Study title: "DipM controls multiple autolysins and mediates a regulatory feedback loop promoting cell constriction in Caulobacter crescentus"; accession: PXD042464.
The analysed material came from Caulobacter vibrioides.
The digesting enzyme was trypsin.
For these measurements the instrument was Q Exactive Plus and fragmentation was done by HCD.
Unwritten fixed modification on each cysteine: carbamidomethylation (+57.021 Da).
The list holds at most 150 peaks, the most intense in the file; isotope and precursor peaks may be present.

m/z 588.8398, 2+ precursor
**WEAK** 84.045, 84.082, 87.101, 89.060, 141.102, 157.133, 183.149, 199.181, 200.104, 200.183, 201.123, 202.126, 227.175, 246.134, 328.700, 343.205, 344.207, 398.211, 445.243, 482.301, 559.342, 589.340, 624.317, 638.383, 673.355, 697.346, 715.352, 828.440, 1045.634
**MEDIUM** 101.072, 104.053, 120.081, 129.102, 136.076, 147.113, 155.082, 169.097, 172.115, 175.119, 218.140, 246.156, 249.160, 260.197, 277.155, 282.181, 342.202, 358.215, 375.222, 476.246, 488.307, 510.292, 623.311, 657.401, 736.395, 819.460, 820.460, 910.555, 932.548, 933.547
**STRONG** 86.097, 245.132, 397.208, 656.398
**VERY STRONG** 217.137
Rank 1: MILYPAIDLK
Est. probability: 99%
Not ruled out: none
Modifications: none; Chemical formula: C56H93N11O14S; Calculated monoisotopic mass: 1175.6624 Da; Precursor error: +2.2 ppm; Bonds covered: 9 of 9; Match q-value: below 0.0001; Residues the ladder does not order: none
What each peak is: 84.08 [K-NH3 immonium] | 86.10 [L/I immonium] | 87.10 [L/I immonium 13C] | 104.05 [M immonium] | 129.10 [y1-H2O] | 136.08 [Y immonium] | 141.10 [int(PA-CO)] | 147.11 [y1] | 169.10 [int(PA)] | 199.18 [int(IL-CO)] | 217.14 [a2] | 218.14 [a2 13C] | 227.18 [int(IL)] | 245.13 [b2] | 246.13 [b2 13C] | 249.16 [int(LY-CO)] | 260.20 [y2] | 277.16 [int(LY)] | 282.18 [int(PAI)] | 328.70 [y6 2+] | 342.20 [int(IDL)] | 343.21 [int(IDL) 13C] | 358.22 [b3] | 375.22 [y3] | 397.21 [int(PAID)] | 398.21 [int(PAID) 13C] | 445.24 [int(LYPA)] | 488.31 [y4] | 510.29 [int(PAIDL)] | 559.34 [y5] | 638.38 [y6-H2O] | 656.40 [y6] | 657.40 [y6 13C] | 819.46 [y7] | 820.46 [y7 13C] | 932.55 [y8] | 933.55 [y8 13C] | 1045.63 [y9]
Probably mixed in: AKLDDATLAQLFTEAR, charge 3, m/z 588.32; its peaks: 175.12 [y1] | 246.16 [y2] | 476.25 [y4] | 623.31 [y5] | 736.40 [y6] | 828.44 [b8]